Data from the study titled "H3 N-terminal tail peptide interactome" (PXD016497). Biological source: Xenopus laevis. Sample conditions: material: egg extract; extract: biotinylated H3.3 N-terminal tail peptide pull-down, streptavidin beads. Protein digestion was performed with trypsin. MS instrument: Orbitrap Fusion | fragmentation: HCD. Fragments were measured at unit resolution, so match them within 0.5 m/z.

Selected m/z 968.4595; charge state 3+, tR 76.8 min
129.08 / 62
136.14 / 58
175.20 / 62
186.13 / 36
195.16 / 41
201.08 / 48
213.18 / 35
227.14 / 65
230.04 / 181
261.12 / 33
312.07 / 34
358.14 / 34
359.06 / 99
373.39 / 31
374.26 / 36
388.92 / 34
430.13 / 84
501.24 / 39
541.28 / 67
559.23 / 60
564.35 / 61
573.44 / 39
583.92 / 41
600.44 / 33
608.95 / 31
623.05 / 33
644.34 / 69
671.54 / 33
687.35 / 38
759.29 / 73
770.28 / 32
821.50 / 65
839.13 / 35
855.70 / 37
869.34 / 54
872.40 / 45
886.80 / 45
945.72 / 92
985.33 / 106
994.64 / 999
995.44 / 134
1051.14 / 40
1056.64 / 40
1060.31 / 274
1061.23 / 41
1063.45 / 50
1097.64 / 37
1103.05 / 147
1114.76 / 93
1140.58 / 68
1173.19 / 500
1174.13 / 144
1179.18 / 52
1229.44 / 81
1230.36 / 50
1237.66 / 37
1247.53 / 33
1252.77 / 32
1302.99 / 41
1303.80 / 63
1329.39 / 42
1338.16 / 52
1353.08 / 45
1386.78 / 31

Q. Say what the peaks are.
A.
175.20  y(1) +R
374.26  y(3) +KA
644.34  y(6) +AAQ
872.40  y(8) +ID
1056.64  y(10) +AL
1386.78  y(13) +TTQ
945.72  y(17)(2+)
994.64  y(18)(2+) +P
1060.31  y(19)(2+) +M
1173.19  y(21)(2+) +PE
1237.66  y(22)(2+) +E
230.04  b(2) +TQ
359.06  b(3) +E
430.13  b(4) +A
559.23  b(5) +E
985.33  a(9) or y(9)
136.14  imm(Y)

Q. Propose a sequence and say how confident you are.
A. {"TQEAEPEMPPYDETTQALIDAAQKAR": "99%"}